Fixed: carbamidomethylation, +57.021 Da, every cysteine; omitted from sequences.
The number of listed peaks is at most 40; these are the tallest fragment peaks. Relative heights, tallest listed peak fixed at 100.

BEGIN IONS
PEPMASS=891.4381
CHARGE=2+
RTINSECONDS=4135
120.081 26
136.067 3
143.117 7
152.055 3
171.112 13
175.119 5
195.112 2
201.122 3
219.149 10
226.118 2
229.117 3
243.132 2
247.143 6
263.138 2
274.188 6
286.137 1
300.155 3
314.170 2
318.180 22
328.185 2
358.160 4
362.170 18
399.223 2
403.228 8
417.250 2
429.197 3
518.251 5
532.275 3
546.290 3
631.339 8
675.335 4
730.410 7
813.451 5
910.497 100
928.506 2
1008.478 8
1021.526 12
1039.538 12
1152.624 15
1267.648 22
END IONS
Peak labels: 175.119 [y1 +R]; 274.188 [y2 +V]; 403.228 [y3 +E]; 518.251 [y4 +D]; 631.339 [y5 +I]; 730.410 [y6 +V]; 1008.478 [y8 +PT[+79.9663]]; 171.112 [b2 +AV]; 318.180 [b3 +F]; 417.250 [b4 +V]; 532.275 [b5 +D]; 813.451 [y7-H3PO4]; 910.497 [y8-H3PO4]; 1039.538 [y9-H3PO4]; 1152.624 [y10-H3PO4]; 1267.648 [y11-H3PO4]; 143.117 [a2]; 201.122 [internal DL-CO]; 219.149 [internal VF-CO]; 229.117 [internal DL]; 243.132 [internal LE]; 247.143 [internal VF]; 328.185 [internal VDL]; 358.160 [internal DLE]; 362.170 [internal FVD]; 120.081 [imm(F)]
Best candidate: AVFVDLEPT[+79.9663]VIDEVR [firm, 99%]
PTMs: phosphorylation on T9 | Elemental formula: C77H125N18O28P | Theoretical neutral mass: 1780.8648 Da | Mass error: -1.8 ppm | Share of listed intensity explained: 88% | Cleavages seen: 11 of 14 | Measured neutral mass: 1780.862 Da

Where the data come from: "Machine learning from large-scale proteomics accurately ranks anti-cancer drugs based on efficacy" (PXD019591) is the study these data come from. Organism of origin: Homo sapiens. Conditions of this sample: material: cancer cell line. The protein sample was treated with trypsin for digestion. Spectra from Q Exactive Plus.